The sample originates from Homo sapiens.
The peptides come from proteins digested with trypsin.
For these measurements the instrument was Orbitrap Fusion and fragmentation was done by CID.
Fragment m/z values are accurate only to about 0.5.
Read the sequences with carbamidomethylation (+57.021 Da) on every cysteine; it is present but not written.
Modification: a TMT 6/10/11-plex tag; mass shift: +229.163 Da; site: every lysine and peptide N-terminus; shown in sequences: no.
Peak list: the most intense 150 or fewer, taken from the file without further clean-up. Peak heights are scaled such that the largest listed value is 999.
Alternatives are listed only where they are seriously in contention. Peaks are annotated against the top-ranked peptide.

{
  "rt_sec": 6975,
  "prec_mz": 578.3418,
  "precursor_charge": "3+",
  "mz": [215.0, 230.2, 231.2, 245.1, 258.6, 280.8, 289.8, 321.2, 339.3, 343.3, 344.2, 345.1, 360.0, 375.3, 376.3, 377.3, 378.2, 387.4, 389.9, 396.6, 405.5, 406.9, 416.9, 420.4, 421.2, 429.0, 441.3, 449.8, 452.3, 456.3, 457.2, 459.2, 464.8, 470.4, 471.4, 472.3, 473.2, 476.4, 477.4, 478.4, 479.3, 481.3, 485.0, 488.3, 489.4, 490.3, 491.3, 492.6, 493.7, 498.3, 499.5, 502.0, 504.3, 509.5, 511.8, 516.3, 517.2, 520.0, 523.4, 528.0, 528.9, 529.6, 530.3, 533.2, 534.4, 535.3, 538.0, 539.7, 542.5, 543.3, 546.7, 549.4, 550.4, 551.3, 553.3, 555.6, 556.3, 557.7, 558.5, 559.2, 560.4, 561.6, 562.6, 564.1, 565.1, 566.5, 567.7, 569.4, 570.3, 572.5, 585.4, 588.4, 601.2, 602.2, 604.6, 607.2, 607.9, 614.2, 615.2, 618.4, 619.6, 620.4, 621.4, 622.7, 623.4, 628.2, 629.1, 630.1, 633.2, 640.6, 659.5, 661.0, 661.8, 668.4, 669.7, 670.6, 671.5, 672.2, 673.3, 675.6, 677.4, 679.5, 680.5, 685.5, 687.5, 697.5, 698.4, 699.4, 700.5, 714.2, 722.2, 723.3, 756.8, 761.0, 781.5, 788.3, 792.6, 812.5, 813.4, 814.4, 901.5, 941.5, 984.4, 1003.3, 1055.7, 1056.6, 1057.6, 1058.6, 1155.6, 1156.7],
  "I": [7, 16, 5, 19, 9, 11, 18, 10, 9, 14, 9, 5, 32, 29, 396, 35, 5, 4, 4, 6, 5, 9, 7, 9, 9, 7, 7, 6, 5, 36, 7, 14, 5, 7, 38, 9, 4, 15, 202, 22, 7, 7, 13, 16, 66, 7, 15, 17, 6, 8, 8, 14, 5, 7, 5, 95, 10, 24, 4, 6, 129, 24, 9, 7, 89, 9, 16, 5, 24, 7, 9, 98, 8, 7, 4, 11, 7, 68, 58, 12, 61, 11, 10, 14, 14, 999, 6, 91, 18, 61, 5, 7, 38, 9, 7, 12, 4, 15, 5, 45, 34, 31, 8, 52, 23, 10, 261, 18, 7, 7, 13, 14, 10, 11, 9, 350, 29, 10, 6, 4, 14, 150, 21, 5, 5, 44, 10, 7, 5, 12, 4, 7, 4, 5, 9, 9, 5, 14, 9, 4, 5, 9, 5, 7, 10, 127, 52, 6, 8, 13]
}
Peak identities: y1+ +K (376.3), y2+ +T (477.4), b2+ +II (456.3), b3+ +L (569.4), b4+ +Q (697.5), b6++ +DE (471.4), b7+ +D (1056.6), b7++ (528.9), b9++ +VT (629.1), y3-H2O+ (560.4), b10-H2O++ (670.6), b10++ or b4-H2O+ (679.5), precursor-H2O+++ (572.5), y1+ isotope (377.3), b2+ isotope (457.2), y2+ isotope (478.4), b3+ isotope (570.3), b4+ isotope (698.4), b7+ isotope (1057.6)
Peptide: IILQDEDVTTK (confidence 0.99)
PTMs: only the fixed ones | Molecular formula: C71[13C]8H135N15[15N]2O25 | Monoisotopic mass: 1732.0024 Da | Precursor error: +0.7 ppm | Matched intensity: 42% | Cleavages seen: 7 of 10 | Observed mass: 1732.004 Da | Stretches of unproven order: I1-I2, D5-E6, V8-T9